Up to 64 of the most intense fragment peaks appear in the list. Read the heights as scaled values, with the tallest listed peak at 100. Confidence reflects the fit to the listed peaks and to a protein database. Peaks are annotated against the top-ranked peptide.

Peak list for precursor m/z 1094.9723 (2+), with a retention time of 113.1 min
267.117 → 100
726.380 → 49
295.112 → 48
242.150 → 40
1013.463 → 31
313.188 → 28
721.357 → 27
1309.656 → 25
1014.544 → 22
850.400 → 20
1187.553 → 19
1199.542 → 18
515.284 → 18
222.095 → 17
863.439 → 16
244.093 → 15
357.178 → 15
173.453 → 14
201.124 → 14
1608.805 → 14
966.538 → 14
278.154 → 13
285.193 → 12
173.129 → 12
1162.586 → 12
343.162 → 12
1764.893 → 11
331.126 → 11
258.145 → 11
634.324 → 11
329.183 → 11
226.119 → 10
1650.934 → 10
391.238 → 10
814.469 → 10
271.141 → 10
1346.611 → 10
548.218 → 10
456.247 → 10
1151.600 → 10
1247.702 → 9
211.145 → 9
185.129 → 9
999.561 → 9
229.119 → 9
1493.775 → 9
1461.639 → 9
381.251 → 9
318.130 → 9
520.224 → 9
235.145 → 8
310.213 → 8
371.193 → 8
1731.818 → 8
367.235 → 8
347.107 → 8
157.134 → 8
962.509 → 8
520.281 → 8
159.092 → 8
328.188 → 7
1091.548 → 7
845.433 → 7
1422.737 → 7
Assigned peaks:
y(2)	278.154
y(3)	391.238
y(4)	520.281
y(5)	634.324
y(6)	721.357
y(7)	850.400
y(8)	1013.463
y(9)	1199.542
y(10)	1346.611
y(11)	1461.639
b(2)	295.112
b(5)-NH3	548.218
a(2)	267.117
internal-VGN	271.141
internal-ESN	331.126
internal-NEL	357.178
W immonium	159.092
Ranked matches: {"MYVGNYDFWYESNELMK": "very strong"}
Modified residues: none; Explained intensity: 37%; Protein's organism: Fusobacterium nucleatum; Neutral mass: 2187.930 Da
Probably co-isolated: AGLAIGVDAIFAEVHPNPAEAK (2+), giving b(3) 242.150, b(4) 313.188, y(5) 515.284, y(7) 726.380, y(8) 863.439, y(9) 962.509, y(10) 1091.548, y(11) 1162.586, y(12) 1309.656, y(13) 1422.737, y(14) 1493.775, y(15) 1608.805, y(17) 1764.893

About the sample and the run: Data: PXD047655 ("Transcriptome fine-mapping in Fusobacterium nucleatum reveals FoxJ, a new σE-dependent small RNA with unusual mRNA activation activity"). Species sampled: Fusobacterium nucleatum subsp. nucleatum ATCC 23726. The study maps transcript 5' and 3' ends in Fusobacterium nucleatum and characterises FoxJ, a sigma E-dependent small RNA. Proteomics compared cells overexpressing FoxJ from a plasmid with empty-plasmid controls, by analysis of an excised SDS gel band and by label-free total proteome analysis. Sample conditions: strain: ATCC 23726; material: cells; genome: NZ_CP028109.1. Digestion of the proteins employed trypsin. Data were collected with HCD fragmentation on Orbitrap Fusion.